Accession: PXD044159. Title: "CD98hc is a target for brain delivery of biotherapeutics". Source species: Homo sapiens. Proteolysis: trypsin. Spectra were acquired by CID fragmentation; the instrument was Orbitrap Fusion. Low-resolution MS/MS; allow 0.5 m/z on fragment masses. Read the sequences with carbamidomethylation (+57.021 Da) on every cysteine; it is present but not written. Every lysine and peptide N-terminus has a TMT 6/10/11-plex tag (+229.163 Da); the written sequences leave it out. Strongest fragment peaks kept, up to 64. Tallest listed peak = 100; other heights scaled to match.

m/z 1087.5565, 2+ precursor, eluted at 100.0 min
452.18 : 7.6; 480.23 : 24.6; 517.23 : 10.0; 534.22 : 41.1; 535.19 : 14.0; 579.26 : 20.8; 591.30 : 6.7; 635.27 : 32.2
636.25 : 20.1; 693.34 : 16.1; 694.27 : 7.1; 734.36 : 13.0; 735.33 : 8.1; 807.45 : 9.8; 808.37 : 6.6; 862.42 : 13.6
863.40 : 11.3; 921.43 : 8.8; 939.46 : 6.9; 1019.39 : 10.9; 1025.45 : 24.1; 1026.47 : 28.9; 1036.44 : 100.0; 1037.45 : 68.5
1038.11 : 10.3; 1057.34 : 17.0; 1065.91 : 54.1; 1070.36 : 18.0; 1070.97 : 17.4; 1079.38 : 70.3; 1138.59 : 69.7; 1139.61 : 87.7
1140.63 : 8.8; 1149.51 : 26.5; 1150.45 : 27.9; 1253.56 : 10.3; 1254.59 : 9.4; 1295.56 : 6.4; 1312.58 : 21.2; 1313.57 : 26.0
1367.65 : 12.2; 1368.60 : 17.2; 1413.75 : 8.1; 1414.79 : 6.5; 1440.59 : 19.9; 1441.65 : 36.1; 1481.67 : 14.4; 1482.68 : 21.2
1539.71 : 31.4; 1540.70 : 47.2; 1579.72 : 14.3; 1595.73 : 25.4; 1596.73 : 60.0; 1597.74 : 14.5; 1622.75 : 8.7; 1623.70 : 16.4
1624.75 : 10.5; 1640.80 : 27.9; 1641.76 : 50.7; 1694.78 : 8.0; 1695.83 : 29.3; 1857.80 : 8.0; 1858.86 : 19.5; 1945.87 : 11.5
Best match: SYVNNNDIYQVTPVYR
Confidence in the match: 0.99
Other candidates: none in contention
PTMs: only the fixed ones; Theoretical neutral mass: 2173.1007 Da; Precursor mass error: -1.0 ppm; Explained intensity: 55%; Organism: Homo sapiens
Explained peaks: 452.18 a2, 480.23 b2, 517.23 y4-NH3, 534.22 y4, 535.19 y4 13C, 579.26 b3, 635.27 y5, 693.34 b4, 694.27 b4 13C, 734.36 y6, 807.45 b5, 808.37 b5 13C, 862.42 y7, 921.43 b6, 1019.39 b7-NH3, 1025.45 y8, 1036.44 b7, 1037.45 b7 13C, 1079.38 p-NH3(2+), 1138.59 y9, 1149.51 b8, 1253.56 y10, 1254.59 y10 13C, 1295.56 b9-NH3, 1312.58 b9, 1367.65 y11, 1440.59 b10, 1481.67 y12, 1539.71 b11, 1595.73 y13, 1622.75 b12-H2O, 1623.70 b12-NH3, 1624.75 b12-NH3 13C, 1640.80 b12, 1694.78 y14, 1857.80 y15